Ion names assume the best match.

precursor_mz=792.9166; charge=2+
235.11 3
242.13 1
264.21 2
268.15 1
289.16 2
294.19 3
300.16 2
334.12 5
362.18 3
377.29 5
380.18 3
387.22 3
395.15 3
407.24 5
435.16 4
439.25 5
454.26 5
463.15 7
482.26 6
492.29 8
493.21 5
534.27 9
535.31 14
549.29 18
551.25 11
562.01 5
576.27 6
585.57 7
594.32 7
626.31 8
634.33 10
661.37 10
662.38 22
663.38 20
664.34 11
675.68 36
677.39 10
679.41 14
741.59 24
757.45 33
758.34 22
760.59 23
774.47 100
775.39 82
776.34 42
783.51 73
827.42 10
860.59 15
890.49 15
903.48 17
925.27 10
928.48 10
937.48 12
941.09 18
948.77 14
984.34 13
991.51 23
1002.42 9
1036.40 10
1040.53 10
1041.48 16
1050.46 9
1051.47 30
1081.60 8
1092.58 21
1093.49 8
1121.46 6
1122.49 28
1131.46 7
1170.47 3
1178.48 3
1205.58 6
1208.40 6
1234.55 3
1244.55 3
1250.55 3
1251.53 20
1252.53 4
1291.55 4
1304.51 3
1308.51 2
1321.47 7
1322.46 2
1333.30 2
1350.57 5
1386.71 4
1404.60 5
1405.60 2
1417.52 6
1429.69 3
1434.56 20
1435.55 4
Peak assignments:
mz,ion
264.21,y2
377.29,y3
492.29,y4
549.29,y5
662.38,y6
937.48,y8
1051.47,y9
1122.49,y10
1251.53,y11
626.31,y11^2+
1350.57,y12
675.68,y12^2+
757.45,y13^2+
235.11,b2
334.12,b3
463.15,b4
534.27,b5
1036.40,b9
1208.40,b11
1321.47,b12
1434.56,b13
1234.55,y11-NH3
1304.51,b12-NH3
1417.52,b13-NH3
435.16,a4
783.51,p-H2O^2+
1252.53,y11 isotope
1322.46,b12 isotope
1435.55,b13 isotope
Leading candidate: AYVEANQM(ox)LGDLIK(+4) - 0.99
Monoisotopic mass: 1583.8167 Da | Share of listed intensity explained: 35% | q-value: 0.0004 | From protein: Pyruvate carboxylase, mitochondrial (PC, P11498) | Protein positions: 893-906 | Protein's organism: Homo sapiens | Observed mass: 1583.819 Da | Order not shown by the fragments: Q7-M8

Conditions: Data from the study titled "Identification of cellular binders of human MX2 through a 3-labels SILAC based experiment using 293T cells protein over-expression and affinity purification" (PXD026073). Taxonomy: Homo sapiens. Conditions of this sample: strain: 293T; material: cell lysate; extract: streptavidin affinity purification. Protein digestion was performed with trypsin. The instrument used was LTQ Orbitrap Velos. MS2 resolution: low (0.5 m/z tolerance).